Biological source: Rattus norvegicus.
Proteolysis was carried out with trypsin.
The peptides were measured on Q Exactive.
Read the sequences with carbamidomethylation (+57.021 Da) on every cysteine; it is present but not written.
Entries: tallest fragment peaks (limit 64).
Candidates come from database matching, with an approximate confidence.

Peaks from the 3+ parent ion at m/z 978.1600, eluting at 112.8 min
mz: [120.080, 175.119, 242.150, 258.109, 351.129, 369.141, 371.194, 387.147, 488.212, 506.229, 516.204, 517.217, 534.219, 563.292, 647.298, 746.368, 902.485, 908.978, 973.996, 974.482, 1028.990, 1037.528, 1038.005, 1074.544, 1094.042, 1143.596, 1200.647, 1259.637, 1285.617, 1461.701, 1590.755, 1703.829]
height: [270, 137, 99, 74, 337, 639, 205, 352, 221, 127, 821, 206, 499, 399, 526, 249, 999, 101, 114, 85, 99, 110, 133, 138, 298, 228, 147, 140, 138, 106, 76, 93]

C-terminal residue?
Arginine, R.

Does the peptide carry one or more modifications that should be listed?
Yes. To report: cyclisation to pyroglutamate on the N-terminus.

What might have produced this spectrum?
[Gln->pyro-Glu]-QSTSFLVLQEILESDGKGDPNKPSGFR
Confidence: very high, 99%

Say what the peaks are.
120.080 is immonium F, 175.119 is y1, 242.150 is int(LQ), 258.109 is int(QE), 369.141 is b4-H2O, 371.194 is int(LQE), 387.147 is b4, 516.204 is b5-H2O, 534.219 is b5, 563.292 is y5, 647.298 is b6, 746.368 is b7, 902.485 is y8, 908.978 is y17++, 1028.990 is y19-NH3++, 1037.528 is y19++, 1074.544 is y10, 1094.042 is y20++, 1143.596 is y21++, 1259.637 is y12, 1461.701 is y14, 1590.755 is y15, 1703.829 is y16

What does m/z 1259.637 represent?
The peak at m/z 1259.637 is assigned to y12, which represents the last 12 residues (GKGDPNKPSGFR), charge 1+.

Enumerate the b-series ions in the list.
b4, b5, b6 and b7.

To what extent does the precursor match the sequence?
Since the calculated m/z is 978.1611, the error works out to -1.1 ppm.

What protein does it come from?
PDZ and LIM domain protein 1 (Pdlim1, P52944), residues 210 to 236.